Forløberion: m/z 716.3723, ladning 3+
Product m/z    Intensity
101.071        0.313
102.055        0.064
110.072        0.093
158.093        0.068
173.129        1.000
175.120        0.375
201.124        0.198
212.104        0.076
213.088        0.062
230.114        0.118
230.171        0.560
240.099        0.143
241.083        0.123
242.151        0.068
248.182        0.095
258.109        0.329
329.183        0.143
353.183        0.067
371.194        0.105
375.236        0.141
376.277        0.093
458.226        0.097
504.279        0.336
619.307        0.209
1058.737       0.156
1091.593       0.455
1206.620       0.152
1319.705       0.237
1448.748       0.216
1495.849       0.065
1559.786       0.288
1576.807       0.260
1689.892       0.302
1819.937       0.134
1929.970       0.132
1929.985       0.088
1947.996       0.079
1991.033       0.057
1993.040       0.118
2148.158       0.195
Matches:
1. SIQEIQELDK(tmt)DDESLR - 0.99
Formula: C87[13C]4H152N23[15N]O35 | Monoisotopic mass: 2146.0956 Da | Precursor error: -0.3 ppm | Intensity explained: 82% | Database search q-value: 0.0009 | Organism: Homo sapiens | Neutral mass: 2146.095 Da | Residues the ladder does not order: S1-I2, K10-D11, S14-L15
Interpreted peaks:
m/z 101.071: immonium Q
m/z 102.055: immonium E
m/z 158.093: y1-NH3
m/z 173.129: a2
m/z 175.120: y1
m/z 201.124: b2
m/z 230.114: internal-QE-CO
m/z 230.171: intact tag
m/z 240.099: internal-QE-H2O
m/z 242.151: internal-IQ
m/z 258.109: internal-QE
m/z 329.183: b3
m/z 353.183: internal-IQE-H2O
m/z 371.194: internal-IQE
m/z 375.236: y3
m/z 458.226: b4
m/z 504.279: y4
m/z 619.307: y5
m/z 1091.593: y7
m/z 1206.620: y8
m/z 1319.705: y9
m/z 1448.748: y10
m/z 1559.786: y11-NH3
m/z 1576.807: y11
m/z 1689.892: y12
m/z 1929.970: y14-NH3

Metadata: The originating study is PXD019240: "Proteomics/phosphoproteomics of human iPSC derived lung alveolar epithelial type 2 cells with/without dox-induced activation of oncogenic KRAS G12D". Organism: Homo sapiens. Recorded for this sample: strain: iPSC line with NKX2-1 GFP and SFTPC tdTomato reporters; material: iPSC-derived alveolar epithelial type 2 cells; genotype: doxycycline-inducible KRAS G12D in AAVS1; extract: whole proteome; tmt mix: doxycycline vs vehicle. Enzyme used for proteolysis: trypsin. For these measurements the instrument was Q Exactive HF-X. Fragment m/z values are singly charged equivalents where a charge could be assigned, and as recorded otherwise.